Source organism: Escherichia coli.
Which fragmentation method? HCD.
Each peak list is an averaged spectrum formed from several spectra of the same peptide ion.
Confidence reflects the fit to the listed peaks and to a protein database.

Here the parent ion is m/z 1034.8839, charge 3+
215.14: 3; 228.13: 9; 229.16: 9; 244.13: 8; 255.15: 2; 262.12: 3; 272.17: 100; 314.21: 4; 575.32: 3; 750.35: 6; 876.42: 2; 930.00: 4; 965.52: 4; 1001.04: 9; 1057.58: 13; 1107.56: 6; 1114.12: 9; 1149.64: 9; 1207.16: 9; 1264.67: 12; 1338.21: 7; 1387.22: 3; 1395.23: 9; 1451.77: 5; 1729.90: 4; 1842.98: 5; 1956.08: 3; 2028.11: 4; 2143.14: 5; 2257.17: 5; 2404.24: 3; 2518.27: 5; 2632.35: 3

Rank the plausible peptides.
TVINFDN(+0.98)AIIAAGSRPIQLPFIPHEDPR [0.99]

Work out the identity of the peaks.
  272.17 y2
  750.35 y6
  1107.56 y9
  930.00 y16++
  965.52 y17++
  1001.04 y18++
  1057.58 y19++
  1114.12 y20++
  1149.64 y21++
  1207.16 y22++
  1264.67 y23++
  1338.21 y24++
  1395.23 y25++
  1451.77 y26++
  314.21 b3
  575.32 b5
  876.42 b8
  255.15 y2-NH3
  228.13 int. IN
  262.12 int. NF

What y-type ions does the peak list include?
y2, y6, y9, y16, y17, y18, y19, y20, y21, y22, y23, y24, y25 and y26.

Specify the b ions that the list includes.
b3, b5 and b8.

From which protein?
Dihydrolipoyl dehydrogenase (lpdA, P0A9P0), residues 134 to 161.

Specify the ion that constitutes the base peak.
The peak at m/z 272.17 is the ion y2, which here means the last 2 residues (PR), charge 1+.